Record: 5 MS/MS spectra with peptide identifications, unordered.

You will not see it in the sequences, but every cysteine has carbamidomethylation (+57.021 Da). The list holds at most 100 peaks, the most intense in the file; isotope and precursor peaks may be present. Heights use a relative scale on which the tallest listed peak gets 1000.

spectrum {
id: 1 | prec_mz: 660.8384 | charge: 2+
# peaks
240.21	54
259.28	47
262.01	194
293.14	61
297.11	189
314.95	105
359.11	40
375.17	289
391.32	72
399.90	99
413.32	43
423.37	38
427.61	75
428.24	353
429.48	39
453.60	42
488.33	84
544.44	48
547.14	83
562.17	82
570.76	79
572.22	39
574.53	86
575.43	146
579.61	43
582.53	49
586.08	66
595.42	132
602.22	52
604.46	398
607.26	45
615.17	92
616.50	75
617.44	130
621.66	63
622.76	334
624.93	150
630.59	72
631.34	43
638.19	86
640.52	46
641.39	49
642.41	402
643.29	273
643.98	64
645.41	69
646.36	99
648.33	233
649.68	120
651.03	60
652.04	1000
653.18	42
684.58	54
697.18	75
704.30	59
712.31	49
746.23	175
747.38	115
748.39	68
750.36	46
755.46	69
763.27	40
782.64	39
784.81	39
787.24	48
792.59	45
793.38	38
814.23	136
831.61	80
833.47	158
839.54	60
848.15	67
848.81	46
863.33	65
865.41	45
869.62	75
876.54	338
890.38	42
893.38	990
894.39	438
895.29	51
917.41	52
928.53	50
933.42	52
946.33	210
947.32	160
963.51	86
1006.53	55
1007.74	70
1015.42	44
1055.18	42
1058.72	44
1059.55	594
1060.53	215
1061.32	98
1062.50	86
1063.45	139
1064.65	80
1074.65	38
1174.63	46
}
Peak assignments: y2 at 262.01; y3 at 375.17; y4 at 488.33; y5 at 617.44; y6 at 746.23; y7 at 893.38; y8 at 1006.53; y9 at 1063.45; y11^2 at 604.46; b4 at 314.95; b5 at 428.24; b6 at 575.43; b7 at 704.30; b8 at 833.47; b9 at 946.33; b10 at 1059.55; b11 at 1174.63; y11-18^2 at 595.42; b4-18 at 297.11; b9-18 at 928.53; parent-18^2 at 652.04; y7 13C at 894.39; b9 13C at 947.32; b10 13C at 1060.53
Plausible peptides: {"(+42.01)-AGSGIFEEILDK": "almost certain, 99%"}
Modified residues: acetylation on the N-terminus
Molecular formula: C59H93N13O21
Precursor mass error: +1.0 ppm
Bond coverage: 10 of 11

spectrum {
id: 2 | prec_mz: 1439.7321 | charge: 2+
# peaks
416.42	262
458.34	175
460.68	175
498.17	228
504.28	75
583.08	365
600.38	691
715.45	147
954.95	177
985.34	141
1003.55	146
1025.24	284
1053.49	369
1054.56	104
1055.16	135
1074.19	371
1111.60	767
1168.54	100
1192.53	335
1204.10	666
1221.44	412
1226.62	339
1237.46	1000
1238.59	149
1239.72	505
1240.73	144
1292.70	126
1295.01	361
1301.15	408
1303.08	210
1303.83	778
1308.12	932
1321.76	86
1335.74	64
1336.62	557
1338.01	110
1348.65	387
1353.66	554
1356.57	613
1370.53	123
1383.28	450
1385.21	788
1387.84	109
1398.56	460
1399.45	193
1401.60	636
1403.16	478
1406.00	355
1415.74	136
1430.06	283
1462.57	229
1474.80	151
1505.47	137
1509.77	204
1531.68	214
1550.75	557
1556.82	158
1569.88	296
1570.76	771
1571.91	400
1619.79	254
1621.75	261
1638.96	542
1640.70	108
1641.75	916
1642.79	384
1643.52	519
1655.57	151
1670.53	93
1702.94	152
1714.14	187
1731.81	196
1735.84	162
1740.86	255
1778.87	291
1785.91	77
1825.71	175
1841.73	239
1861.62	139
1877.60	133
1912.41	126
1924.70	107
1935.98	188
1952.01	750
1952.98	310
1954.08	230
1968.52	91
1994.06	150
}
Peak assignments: y3 at 416.42; y5 at 600.38; y10 at 1053.49; y11 at 1168.54; y12 at 1239.72; y15 at 1570.76; y16 at 1641.75; y17 at 1740.86; y19 at 1952.01; b7 at 715.45; b12 at 1237.46; b18 at 1825.71; b19 at 1924.70; b16-18 at 1621.75; y10 13C at 1054.56; b12 13C at 1238.59; y12 13C at 1240.73; y15 13C at 1571.91; y16 13C at 1642.79; y19 13C at 1952.98
Plausible peptides: {"SIDDGLNPDPNVAPSFADVLAGIPSLQR": "highly likely, 90%"}
Modified residues: none
Molecular formula: C126H200N34O43
Precursor mass error: -0.4 ppm
Bond coverage: 11 of 27

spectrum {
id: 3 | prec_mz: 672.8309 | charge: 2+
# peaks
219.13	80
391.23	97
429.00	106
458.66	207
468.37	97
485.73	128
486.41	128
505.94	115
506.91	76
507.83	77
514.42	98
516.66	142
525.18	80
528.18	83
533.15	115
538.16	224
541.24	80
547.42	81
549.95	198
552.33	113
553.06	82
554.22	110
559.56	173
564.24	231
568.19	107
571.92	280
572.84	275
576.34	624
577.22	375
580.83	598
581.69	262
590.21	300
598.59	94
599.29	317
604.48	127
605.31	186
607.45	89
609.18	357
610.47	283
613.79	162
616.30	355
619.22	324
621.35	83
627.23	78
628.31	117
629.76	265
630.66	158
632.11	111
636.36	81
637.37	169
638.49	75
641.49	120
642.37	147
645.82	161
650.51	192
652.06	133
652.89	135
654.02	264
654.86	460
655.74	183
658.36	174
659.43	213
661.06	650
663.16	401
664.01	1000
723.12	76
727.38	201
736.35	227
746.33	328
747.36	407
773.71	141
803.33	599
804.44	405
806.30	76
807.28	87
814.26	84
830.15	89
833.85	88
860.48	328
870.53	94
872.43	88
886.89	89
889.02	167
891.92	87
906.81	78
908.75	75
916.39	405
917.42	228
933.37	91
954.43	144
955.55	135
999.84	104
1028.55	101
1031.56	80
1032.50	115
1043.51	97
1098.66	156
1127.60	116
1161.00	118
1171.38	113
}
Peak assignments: y3 at 391.23; y4 at 538.16; y5 at 609.18; y6 at 746.33; y7 at 803.33; y8 at 916.39; y8^2 at 458.66; y9 at 1031.56; y10^2 at 580.83; y11^2 at 616.30; b6 at 599.29; b7 at 736.35; b8 at 807.28; b9 at 954.43; b5-17 at 525.18; parent-18^2 at 664.01; y8 13C at 917.42
Plausible peptides: {"LAEDLGHAFSER": "almost certain, 99%"}
Modified residues: none
Molecular formula: C58H89N17O20
Precursor mass error: +0.2 ppm
Bond coverage: 9 of 11

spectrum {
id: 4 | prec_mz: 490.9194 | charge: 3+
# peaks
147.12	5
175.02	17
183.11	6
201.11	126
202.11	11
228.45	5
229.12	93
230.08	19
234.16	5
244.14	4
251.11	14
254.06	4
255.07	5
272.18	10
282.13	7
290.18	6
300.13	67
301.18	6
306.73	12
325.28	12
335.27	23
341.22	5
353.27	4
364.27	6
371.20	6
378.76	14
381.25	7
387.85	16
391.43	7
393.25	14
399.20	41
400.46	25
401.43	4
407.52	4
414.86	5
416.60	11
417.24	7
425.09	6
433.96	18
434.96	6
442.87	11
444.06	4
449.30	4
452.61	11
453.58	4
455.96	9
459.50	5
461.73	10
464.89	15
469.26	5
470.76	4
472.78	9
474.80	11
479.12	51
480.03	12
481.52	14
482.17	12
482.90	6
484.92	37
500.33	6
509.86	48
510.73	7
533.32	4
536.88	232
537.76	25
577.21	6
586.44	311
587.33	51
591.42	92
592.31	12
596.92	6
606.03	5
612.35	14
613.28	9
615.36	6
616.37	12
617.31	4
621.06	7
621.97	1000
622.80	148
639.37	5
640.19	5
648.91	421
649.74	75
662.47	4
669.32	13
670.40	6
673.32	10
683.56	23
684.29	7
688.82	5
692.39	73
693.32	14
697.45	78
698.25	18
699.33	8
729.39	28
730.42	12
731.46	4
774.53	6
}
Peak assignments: y10^2 at 536.88; y11^2 at 586.44; y12^2 at 621.97; b2 at 229.12; b3 at 300.13; b4 at 399.20; a2 at 201.11; parent-18^3 at 484.92
Plausible peptides: {"DLAVTSVHDGESLK": "highly likely, 90%"}
Modified residues: none
Molecular formula: C62H103N17O24
Precursor mass error: +0.1 ppm
Bond coverage: 3 of 13

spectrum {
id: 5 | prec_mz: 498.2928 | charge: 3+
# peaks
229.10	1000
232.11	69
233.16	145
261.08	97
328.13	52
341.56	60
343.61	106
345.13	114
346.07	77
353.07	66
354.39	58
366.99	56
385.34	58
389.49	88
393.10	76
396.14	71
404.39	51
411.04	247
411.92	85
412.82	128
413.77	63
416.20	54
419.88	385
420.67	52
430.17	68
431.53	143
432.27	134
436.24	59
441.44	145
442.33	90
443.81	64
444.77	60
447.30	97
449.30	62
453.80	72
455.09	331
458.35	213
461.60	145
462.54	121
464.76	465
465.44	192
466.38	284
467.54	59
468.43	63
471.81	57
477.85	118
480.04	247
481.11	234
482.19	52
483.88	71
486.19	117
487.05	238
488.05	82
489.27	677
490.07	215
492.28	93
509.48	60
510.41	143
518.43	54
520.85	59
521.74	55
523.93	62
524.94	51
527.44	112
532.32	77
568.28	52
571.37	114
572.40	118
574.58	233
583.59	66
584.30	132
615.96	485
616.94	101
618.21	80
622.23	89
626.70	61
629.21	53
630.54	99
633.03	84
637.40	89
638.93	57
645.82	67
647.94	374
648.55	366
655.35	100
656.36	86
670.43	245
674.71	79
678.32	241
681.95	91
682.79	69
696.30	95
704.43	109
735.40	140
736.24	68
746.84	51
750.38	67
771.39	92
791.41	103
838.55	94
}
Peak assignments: y2 at 232.11; y3 at 345.13; y4 at 458.35; y5 at 571.37; y6 at 670.43; y8 at 838.55; y8^2 at 419.88; y10^2 at 523.93; y11^2 at 574.58; y12^2 at 647.94; y13^3 at 464.76; b4 at 447.30; b6 at 655.35
Plausible peptides: {"TPFTAHPAVLLLGR": "almost certain, 99%"}
Modified residues: none
Molecular formula: C70H113N19O17
Precursor mass error: +0.3 ppm
Bond coverage: 10 of 13

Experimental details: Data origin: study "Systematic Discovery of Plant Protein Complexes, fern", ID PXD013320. The sample derives from Ceratopteris richardii. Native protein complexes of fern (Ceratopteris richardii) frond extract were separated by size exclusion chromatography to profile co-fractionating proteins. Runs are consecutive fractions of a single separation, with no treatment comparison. Frozen fronds powdered, extracted in Tris/NaCl/NP40 buffer, fractionated by SEC (BioSep SEC-s4000), SP3 bead digestion with trypsin, C18 desalting, Orbitrap Fusion data-dependent CID, 75 min gradient. Recorded for this sample: run type: fraction series; material: frond extract; extract: native extract, size exclusion chromatography. The enzyme used for digestion was trypsin. Note that the instrument was Orbitrap Fusion. Fragments were measured at unit resolution, so match them within 0.5 m/z.